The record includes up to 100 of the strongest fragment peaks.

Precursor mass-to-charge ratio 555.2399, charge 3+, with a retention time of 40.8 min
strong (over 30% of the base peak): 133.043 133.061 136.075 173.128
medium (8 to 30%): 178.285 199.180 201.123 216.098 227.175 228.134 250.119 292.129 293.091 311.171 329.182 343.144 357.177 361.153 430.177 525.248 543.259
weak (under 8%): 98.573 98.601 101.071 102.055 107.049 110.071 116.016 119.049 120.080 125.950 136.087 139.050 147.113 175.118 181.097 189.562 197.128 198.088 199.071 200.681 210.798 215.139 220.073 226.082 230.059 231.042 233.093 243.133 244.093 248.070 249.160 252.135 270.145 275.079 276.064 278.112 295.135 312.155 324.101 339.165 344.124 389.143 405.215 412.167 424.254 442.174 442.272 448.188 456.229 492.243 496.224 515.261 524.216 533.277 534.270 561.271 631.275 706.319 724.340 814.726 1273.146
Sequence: SIC(cam)SLYQLENYC(cam)N (firm)
Modified residues: carbamidomethylation on C3 and carbamidomethylation on C12; Chemical formula: C70H106N18O25S2; Share of listed intensity explained: 67%; Bonds covered: 7 of 12; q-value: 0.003; Taxon: Homo sapiens; Neutral mass: 1662.698 Da; Cleavage: one end was not made by the enzyme; Residues the ladder does not order: S1-I2, Q7-Y11
Identified fragments: 101.071 Q immonium, 102.055 E immonium, 133.043 C(cam) immonium, 133.061 y1, 136.075 Y immonium, 173.128 a2, 201.123 b2, 215.139 internal-LE-CO, 216.098 internal-EN-CO, 220.073 internal-C(cam)S-CO, 226.082 internal-EN-H2O, 230.059 internal-C(cam)S-H2O, 243.133 internal-LE, 244.093 internal-EN, 248.070 internal-C(cam)S, 250.119 internal-NY-CO, 275.079 y2-H2O, 276.064 y2-NH3, 278.112 internal-NY, 292.129 internal-YQ, 293.091 y2, 324.101 internal-YC(cam), 339.165 internal-LEN-H2O, 343.144 b3-H2O, 357.177 internal-LEN, 361.153 b3, 405.215 internal-LYQ, 430.177 b4-H2O, 448.188 b4, 492.243 internal-SLYQ, 524.216 internal-C(cam)SLY, 533.277 a5, 543.259 b5-H2O, 561.271 b5, 706.319 b6-H2O, 724.340 b6

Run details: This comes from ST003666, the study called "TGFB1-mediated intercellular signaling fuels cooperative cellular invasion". The sample comes from Homo sapiens. The peptides result from digestion with trypsin. Measured on Thermo Orbitrap Fusion Lumos Tribrid (HCD).